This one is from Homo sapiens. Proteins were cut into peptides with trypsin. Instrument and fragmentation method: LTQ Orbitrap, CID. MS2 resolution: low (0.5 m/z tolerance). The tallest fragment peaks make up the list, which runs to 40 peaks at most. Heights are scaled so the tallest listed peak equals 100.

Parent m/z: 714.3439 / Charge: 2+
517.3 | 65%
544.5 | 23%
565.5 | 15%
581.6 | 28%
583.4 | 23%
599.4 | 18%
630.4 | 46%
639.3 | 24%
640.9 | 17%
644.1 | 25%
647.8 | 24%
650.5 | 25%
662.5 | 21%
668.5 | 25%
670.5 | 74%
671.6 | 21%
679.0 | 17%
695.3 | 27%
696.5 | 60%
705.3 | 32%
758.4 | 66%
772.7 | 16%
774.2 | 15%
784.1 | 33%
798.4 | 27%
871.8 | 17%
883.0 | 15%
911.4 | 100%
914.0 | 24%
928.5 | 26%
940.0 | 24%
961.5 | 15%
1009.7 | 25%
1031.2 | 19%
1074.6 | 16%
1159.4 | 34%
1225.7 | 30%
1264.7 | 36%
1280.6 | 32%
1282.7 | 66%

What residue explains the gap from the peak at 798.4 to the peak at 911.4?
The interval measures 113.0 and matches leucine or isoleucine (L/I), residue mass 113.1.

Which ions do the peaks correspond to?
y4 = 517.3; y5 = 630.4; y6 = 758.4; b5 = 670.5; b6 = 798.4; b7 = 911.4; b9 = 1159.4; precursor-H2O++ = 705.3; b5 M+1 = 671.6

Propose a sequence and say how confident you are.
* IQEWLQLTM(+15.99)YS, high, 95%

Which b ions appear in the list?
b5, b6, b7 and b9.

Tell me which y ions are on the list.
y4, y5 and y6.

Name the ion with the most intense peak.
At m/z 911.4: b7, corresponding to the first 7 residues (IQEWLQL), charge 1+.